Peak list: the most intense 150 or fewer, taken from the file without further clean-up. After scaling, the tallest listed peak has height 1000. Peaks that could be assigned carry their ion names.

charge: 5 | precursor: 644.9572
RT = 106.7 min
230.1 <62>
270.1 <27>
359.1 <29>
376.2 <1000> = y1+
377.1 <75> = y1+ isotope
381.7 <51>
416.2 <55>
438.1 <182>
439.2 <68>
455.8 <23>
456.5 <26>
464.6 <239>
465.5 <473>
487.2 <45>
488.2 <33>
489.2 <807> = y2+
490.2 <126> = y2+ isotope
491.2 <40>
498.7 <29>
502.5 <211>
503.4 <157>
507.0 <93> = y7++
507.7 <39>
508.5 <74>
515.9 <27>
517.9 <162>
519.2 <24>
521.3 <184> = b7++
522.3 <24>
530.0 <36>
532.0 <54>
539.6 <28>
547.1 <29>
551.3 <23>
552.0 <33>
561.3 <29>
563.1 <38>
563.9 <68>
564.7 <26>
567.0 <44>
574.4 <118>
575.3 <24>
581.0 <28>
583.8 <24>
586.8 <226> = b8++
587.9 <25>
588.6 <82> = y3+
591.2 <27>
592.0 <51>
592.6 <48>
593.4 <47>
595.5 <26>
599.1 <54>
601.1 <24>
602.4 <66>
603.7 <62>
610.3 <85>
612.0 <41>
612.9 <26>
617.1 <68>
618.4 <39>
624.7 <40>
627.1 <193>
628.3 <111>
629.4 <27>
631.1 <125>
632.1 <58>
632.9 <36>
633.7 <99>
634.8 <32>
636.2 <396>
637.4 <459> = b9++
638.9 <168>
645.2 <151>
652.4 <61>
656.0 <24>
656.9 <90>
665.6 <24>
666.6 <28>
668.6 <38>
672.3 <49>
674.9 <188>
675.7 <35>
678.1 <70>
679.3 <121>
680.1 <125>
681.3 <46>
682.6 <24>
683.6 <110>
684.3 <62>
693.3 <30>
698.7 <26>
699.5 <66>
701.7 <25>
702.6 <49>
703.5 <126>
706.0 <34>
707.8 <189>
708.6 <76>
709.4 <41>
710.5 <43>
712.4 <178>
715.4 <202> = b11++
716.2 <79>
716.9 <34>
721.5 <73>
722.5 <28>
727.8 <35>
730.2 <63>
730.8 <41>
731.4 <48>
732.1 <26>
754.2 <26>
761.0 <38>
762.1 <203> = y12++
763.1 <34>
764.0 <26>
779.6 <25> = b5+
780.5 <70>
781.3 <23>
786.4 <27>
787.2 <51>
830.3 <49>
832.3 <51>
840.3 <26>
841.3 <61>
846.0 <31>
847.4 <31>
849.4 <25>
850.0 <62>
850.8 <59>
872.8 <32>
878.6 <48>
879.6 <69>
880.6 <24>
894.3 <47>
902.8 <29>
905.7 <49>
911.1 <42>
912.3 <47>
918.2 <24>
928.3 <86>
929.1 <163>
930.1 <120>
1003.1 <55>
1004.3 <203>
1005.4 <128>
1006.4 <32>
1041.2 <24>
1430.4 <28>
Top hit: (+229.16)-TFITSDFMTGVPATPGNEIPVEVVLK(+229.16)
Certainty: 90%
Mods: a TMT 6/10/11-plex tag on the N-terminus and a TMT 6/10/11-plex tag on K26; Chemical formula: C142[13C]8H240N30[15N]2O43S; Calculated mass: 3219.7507 Da; Error: -0.3 ppm; Explained intensity: 28%; Bond coverage: 10 of 25; Source protein: GMP synthase [glutamine-hydrolyzing] (Gmps, Q3THK7); Location: 639-664; Species: Mus musculus; Measured neutral mass: 3219.750 Da

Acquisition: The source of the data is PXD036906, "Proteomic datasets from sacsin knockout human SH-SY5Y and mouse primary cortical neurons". Organism(s): Mus musculus. Digestion protease: trypsin. Fragmentation: CID. Fragment m/z values are accurate only to about 0.5.